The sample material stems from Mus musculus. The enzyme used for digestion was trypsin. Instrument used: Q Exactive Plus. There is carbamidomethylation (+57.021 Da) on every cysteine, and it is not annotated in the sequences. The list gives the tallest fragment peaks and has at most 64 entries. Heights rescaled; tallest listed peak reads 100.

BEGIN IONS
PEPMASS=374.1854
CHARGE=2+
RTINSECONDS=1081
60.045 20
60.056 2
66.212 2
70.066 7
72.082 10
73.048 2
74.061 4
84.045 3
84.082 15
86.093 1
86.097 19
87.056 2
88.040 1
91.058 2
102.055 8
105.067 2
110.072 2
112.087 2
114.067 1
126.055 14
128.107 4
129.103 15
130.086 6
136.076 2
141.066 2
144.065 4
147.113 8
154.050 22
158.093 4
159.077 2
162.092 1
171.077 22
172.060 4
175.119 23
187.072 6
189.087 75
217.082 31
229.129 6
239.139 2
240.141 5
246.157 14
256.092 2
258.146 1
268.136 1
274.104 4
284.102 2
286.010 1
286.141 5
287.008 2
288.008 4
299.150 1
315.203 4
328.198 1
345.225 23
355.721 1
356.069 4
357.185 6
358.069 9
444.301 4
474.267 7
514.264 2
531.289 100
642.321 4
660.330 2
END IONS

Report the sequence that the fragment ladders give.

Precursor: m/z 374.1854; charge: 2+; neutral mass: 746.356 Da.

The y series is read from the C-terminus and starts from water plus a proton (19.018):
y1 175.119: +156.101 = R
y2 246.157: +71.038 = A
y3 345.225: +99.068 = V
y4 474.267: +129.042 = E
y5 531.289: +57.022 = G
y6 660.330: +129.041 = E
Gap between the last y ion and the whole peptide (MH+): 87.03 = S

b series, read from the N-terminus, starting from a proton (1.007):
b2 217.082: +216.075 = a gap consistent with D + T, or E + S
b3 274.104: +57.022 = G

The matched peptide reads SEGEVAR and has a calculated mass of 746.356 Da.

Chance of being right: 99%
Interpreted peaks: a1 = 60.05, imm(V) = 72.08, imm(E-H2O) = 84.05, imm(E) = 102.06, imm(R-NH3) = 112.09, y1-NH3 = 158.09, internal EG-CO = 159.08, y1 = 175.12, internal EG = 187.07, a2 = 189.09, b2 = 217.08, y2-NH3 = 229.13, y2 = 246.16, b3-H2O = 256.09, b3 = 274.10, internal GEV = 286.14, y3-NH3 = 328.20, y3 = 345.23, y4 = 474.27, y5-NH3 = 514.26, y5 = 531.29, y6-H2O = 642.32, y6 = 660.33